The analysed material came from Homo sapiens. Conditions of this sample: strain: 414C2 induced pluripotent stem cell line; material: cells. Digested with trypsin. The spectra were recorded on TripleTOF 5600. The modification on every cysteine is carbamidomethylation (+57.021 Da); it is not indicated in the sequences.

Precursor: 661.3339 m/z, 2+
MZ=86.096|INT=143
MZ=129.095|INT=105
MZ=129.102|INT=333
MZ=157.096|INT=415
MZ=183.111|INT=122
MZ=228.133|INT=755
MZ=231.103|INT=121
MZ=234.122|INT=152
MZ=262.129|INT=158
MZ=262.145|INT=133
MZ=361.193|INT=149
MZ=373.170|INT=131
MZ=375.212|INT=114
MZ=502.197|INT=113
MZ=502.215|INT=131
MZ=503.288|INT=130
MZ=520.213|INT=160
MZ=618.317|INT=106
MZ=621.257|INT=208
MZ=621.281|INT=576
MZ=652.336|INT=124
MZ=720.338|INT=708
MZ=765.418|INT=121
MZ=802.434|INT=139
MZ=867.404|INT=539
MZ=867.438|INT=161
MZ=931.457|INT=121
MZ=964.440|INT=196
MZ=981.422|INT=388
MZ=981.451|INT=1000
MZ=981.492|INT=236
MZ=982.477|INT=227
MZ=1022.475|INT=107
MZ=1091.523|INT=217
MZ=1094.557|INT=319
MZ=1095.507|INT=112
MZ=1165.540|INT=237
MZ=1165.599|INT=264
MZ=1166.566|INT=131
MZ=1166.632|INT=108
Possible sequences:
1. GVAINFVTEEDK	99%
Modifications: none | Elemental formula: C58H92N14O21 | Calculated monoisotopic mass: 1320.6561 Da | Bond coverage: 8 of 11 | Protein match: Eukaryotic initiation factor 4A-II (EIF4A2, Q14240) | Protein positions: 371-382 | Taxon: Homo sapiens | Precursor neutral mass: 1320.653 Da | Order not fixed by the main ion series: G1-V2, D11-K12
Fragment ions:
MZ=86.096|INT=143 L/I immonium
MZ=129.095|INT=105 none
MZ=129.102|INT=333 a_2
MZ=157.096|INT=415 b_2
MZ=183.111|INT=122 none
MZ=228.133|INT=755 b_3
MZ=231.103|INT=121 none
MZ=234.122|INT=152 none
MZ=262.129|INT=158 none
MZ=262.145|INT=133 y_2
MZ=361.193|INT=149 none
MZ=373.170|INT=131 y_3-H2O
MZ=375.212|INT=114 none
MZ=502.197|INT=113 none
MZ=502.215|INT=131 y_4-H2O
MZ=503.288|INT=130 none
MZ=520.213|INT=160 none
MZ=618.317|INT=106 none
MZ=621.257|INT=208 none
MZ=621.281|INT=576 y_5
MZ=652.336|INT=124 p-H2O++
MZ=720.338|INT=708 y_6
MZ=765.418|INT=121 none
MZ=802.434|INT=139 b_8
MZ=867.404|INT=539 y_7
MZ=867.438|INT=161 none
MZ=931.457|INT=121 none
MZ=964.440|INT=196 y_8-NH3
MZ=981.422|INT=388 none
MZ=981.451|INT=1000 y_8
MZ=981.492|INT=236 none
MZ=982.477|INT=227 none
MZ=1022.475|INT=107 none
MZ=1091.523|INT=217 none
MZ=1094.557|INT=319 y_9
MZ=1095.507|INT=112 none
MZ=1165.540|INT=237 none
MZ=1165.599|INT=264 none
MZ=1166.566|INT=131 none
MZ=1166.632|INT=108 none